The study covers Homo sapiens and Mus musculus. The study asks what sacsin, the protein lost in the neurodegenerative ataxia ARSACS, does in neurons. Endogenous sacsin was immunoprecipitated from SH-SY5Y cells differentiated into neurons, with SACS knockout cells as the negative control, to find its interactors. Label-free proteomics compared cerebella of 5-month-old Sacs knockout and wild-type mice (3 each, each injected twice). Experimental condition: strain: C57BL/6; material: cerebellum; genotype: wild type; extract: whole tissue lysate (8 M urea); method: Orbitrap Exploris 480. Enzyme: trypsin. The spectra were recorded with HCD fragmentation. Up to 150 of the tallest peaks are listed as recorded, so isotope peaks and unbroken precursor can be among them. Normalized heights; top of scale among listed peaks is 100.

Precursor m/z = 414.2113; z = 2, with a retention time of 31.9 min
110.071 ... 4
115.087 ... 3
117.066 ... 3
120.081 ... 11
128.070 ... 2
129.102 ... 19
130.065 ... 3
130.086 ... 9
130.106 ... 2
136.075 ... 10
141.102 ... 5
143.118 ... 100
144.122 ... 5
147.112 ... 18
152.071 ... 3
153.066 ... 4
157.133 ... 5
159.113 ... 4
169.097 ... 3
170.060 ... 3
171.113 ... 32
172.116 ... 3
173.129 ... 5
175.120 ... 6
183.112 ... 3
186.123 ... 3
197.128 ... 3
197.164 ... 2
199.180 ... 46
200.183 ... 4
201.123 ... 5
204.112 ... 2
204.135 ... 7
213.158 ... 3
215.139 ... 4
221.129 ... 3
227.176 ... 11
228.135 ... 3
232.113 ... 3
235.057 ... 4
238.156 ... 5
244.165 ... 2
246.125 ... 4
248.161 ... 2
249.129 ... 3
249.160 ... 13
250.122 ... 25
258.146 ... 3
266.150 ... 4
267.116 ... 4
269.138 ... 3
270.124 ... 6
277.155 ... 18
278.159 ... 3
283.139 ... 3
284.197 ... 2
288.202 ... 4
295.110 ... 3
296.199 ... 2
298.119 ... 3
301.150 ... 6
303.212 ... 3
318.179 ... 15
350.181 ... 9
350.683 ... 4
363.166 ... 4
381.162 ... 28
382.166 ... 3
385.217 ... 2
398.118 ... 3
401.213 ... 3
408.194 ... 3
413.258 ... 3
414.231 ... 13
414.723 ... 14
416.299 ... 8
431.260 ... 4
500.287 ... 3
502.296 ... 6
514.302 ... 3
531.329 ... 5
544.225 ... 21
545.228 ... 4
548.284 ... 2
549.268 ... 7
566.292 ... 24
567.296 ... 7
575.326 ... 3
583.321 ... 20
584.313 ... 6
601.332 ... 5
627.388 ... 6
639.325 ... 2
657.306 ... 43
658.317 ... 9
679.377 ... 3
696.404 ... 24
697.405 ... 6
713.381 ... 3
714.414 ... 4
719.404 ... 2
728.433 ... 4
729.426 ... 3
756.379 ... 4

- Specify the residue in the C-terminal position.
  Lysine, written K.

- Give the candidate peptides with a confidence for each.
  AVLYMCK
Confidence in the match: secure, 99%
Other candidates: none in contention

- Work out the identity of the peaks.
  a2: 143.12
y5: 657.31
b2: 171.11
y3: 381.16
y2: 250.12
y4: 544.23
y1-H2O: 129.10
y1: 147.11
imm. Y: 136.08
y1-NH3: 130.09
a2 iso1: 144.12
y4 iso1: 545.23
y6: 756.38
y2-H2O: 232.11
int. LYM: 408.19
y3 iso1: 382.17
int. YMC: 398.12
b2 iso1: 172.12
y1-H2O iso1: 130.11
b3: 284.20

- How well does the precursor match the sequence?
  Calculation gives m/z 414.2113, hence an error of -0.1 ppm.

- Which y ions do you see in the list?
  y1, y2, y3, y4, y5 and y6.

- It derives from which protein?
  Prostaglandin-H2 D-isomerase (Ptgds, O09114, Mus musculus), residues 60 to 66.

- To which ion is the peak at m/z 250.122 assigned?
  The ion at m/z 250.122 is y2, corresponding to the last 2 residues (CK), charge 1+.